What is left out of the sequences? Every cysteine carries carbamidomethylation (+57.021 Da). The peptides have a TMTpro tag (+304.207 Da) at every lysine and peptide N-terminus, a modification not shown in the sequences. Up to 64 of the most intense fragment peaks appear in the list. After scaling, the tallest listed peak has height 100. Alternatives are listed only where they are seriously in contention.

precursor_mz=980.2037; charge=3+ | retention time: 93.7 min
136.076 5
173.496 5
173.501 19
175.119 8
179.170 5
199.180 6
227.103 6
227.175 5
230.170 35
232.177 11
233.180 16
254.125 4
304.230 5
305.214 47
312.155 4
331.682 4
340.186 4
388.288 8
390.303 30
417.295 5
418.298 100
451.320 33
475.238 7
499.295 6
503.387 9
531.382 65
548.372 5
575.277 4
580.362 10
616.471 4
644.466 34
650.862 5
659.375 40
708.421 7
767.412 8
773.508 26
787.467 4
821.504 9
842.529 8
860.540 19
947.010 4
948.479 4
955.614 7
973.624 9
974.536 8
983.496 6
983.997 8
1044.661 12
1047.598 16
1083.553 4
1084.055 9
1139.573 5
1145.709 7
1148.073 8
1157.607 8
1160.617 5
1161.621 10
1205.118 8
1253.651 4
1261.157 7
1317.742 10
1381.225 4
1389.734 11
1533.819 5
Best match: LLIESLATMETDNRPELQEK
Estimated probability: 99%
Runners-up: none in contention
PTMs: only the fixed ones
Formula: C115[13C]14H218N28[15N]4O42S
Calculated mass: 2937.5978 Da
Precursor error: -2.9 ppm
Explained intensity: 73%
Backbone bonds with an ion: 15 of 19
Neutral mass: 2937.589 Da
Annotation: int LI-CO (199.180); int PE (227.103); int LI (227.175); whole tag (305.214); int PEL (340.186); a1 (390.303); b1 (418.298); y1 (451.320); a2 (503.387); b2 (531.382); y2 (580.362); a3 (616.471); b3 (644.466); y8-NH3^2 (650.862); y8^2 (659.375); y3 (708.421); y10^2 (767.412); b4 (773.508); y4 (821.504); b5-H2O (842.529); b5 (860.540); b6-H2O (955.614); b6 (973.624); precursor-NH3^3 (974.536); y14^2 (983.496); y14^2+i (983.997); b7 (1044.661); y6 (1047.598); y16^2 (1083.553); y16^2+i (1084.055); b8 (1145.709); y17^2 (1148.073); y19^2 (1261.157); y8 (1317.742); y10 (1533.819)

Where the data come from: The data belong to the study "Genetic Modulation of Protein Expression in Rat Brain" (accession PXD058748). Origin (species): Rattus norvegicus. Sample conditions: material: whole brain. Proteins were subjected to digestion with trypsin. These are HCD spectra acquired on Orbitrap Fusion.